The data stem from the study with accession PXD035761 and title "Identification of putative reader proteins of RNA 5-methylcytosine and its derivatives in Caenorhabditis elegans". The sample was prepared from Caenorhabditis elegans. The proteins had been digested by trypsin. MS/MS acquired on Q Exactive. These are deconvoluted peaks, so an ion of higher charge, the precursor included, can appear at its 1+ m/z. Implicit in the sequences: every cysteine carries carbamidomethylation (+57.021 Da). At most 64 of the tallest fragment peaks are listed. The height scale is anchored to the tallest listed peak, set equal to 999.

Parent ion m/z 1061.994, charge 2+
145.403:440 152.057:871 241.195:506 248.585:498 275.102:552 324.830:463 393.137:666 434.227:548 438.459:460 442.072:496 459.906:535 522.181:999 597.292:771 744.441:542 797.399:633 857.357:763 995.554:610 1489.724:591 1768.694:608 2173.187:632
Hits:
- (ac)-SYGDGLSGAEYLASIYGTEK - low, 60%
Measured neutral mass: 2121.973 Da
Ions assigned:
  275.102 b2-H2O
  434.227 y4
  522.181 b5
  597.292 y5
  797.399 y7